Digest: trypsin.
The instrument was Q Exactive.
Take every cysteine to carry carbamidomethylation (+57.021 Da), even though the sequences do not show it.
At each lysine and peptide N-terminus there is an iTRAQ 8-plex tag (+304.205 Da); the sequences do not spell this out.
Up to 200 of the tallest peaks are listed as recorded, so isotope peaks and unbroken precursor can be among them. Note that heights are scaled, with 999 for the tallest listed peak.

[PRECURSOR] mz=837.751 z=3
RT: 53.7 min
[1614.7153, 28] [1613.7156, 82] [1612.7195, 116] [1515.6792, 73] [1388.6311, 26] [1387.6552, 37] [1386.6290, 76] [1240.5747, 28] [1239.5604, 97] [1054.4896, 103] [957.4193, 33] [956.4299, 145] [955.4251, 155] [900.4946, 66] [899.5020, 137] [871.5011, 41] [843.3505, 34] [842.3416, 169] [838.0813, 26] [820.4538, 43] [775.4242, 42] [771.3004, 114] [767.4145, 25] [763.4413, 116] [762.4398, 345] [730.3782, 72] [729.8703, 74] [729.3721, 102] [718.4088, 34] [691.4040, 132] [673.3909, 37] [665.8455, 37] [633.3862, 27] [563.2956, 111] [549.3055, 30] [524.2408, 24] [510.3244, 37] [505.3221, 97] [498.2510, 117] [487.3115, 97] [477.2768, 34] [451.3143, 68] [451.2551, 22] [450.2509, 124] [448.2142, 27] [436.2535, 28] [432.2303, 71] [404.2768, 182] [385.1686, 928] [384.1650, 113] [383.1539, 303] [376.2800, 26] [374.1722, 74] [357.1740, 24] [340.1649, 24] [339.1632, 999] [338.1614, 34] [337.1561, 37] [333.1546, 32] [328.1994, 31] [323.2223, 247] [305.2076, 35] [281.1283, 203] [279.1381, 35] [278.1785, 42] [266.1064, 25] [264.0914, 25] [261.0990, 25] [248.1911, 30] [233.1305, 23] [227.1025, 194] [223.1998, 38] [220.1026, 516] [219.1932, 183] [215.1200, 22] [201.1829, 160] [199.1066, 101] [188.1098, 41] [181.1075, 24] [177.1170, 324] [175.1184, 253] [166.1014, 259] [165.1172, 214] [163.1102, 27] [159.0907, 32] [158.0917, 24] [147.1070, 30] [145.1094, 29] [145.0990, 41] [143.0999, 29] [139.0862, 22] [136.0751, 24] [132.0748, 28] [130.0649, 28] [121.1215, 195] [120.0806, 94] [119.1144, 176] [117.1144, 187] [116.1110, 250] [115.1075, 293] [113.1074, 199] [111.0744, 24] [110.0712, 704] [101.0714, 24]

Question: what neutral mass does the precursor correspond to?
Take the m/z, subtract 1.00728, multiply what remains by 3, and you get 2510.231 Da.

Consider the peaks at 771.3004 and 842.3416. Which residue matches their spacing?
The step is 71.0412; alanine (A) has residue mass 71.0371 and matches it.

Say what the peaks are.
110.0712 [immonium H] | 762.4398 [b4] | 115.1075 [reporter ion] | 175.1184 [y1] | 116.1110 [reporter ion] | 113.1074 [reporter ion] | 121.1215 [reporter ion] | 117.1144 [reporter ion] | 404.2768 [b1] | 119.1144 [reporter ion] | 842.3416 [y7] | 955.4251 [y8] | 956.4299 [y8 iso1] | 899.5020 [b5] | 691.4040 [b3] | 450.2509 [b5^2] | 1612.7195 [y14] | 763.4413 [b4 iso1] | 771.3004 [y6] | 563.2956 [b7^2] | 1054.4896 [y9] | 729.3721 [b10^2] | 1239.5604 [y11] | 505.3221 [b2] | 487.3115 [b2-H2O] | 1613.7156 [y14 iso1] | 1386.6290 [y12] | 729.8703 [b10^2 iso1] | 1515.6792 [y13] | 730.3782 [b10^2 iso2] | 871.5011 [a5] | 673.3909 [b3-H2O] | 305.2076 [whole tag] | 843.3505 [y7 iso1] | 159.0907 [immonium W] | 333.1546 [internal-FGQ] | 1614.7153 [y14 iso2] | 376.2800 [a1] | 101.0714 [immonium Q] | 524.2408 [y4] | 111.0744 [immonium H iso1] | 158.0917 [y1-NH3]

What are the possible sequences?
VTWAHPEFGQVLASCSFDR
Reliability: firm, 99%

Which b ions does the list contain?
b1, b2, b3, b4, b5, b7 and b10.

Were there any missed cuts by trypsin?
Zero missed sites.